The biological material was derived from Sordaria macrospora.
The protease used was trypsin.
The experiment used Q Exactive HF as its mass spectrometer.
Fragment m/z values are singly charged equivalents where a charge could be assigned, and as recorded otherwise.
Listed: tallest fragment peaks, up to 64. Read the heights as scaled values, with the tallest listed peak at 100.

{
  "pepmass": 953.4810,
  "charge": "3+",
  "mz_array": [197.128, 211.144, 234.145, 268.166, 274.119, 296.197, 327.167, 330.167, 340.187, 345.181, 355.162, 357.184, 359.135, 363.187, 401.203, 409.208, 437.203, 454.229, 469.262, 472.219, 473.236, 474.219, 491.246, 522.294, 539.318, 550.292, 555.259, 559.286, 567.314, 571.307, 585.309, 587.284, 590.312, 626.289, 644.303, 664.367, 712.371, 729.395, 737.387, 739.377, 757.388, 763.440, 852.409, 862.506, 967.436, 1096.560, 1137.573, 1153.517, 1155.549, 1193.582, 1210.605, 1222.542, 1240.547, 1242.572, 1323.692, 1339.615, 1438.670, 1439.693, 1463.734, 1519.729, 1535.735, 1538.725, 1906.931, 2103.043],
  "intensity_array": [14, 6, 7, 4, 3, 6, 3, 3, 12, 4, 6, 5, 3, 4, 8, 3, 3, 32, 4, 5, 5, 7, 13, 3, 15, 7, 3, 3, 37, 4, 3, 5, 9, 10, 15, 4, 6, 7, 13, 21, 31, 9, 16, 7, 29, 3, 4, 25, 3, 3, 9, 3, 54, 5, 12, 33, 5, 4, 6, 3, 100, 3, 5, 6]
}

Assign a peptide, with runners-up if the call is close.
#1 ATLDWGIPLENLPVVSWDDFVQESK, secure, 99%

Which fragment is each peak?
- 197.128: internal PV
- 211.144: internal IP
- 234.145: y2
- 268.166: b3-H2O
- 274.119: internal SW
- 296.197: internal PVV
- 330.167: internal TLD
- 340.187: internal PLE
- 345.181: y3-H2O
- 359.135: internal DWG
- 363.187: y3
- 401.203: b4
- 454.229: internal PLEN
- 472.219: internal LDWG
- 473.236: y4-H2O
- 474.219: y4-NH3
- 491.246: y4
- 559.286: a5
- 567.314: internal PLENL
- 587.284: b5
- 590.312: y5
- 626.289: b6-H2O
- 644.303: b6
- 664.367: internal PLENLP
- 729.395: a7
- 737.387: y6
- 739.377: b7-H2O
- 757.388: b7
- 852.409: y7
- 967.436: y8
- 1096.560: b10
- 1153.517: y9
- 1193.582: b11-NH3
- 1210.605: b11
- 1222.542: y10-H2O
- 1240.547: y10
- 1323.692: b12
- 1339.615: y11
- 1438.670: y12
- 1535.735: y13

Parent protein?
Acyl-CoA desaturase (SMACR_01733, A0A8S9A0Z2), residues 339 to 363.

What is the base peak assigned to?
For m/z 1535.735, the assignment is y13: the last 13 residues (PVVSWDDFVQESK), charge 1+.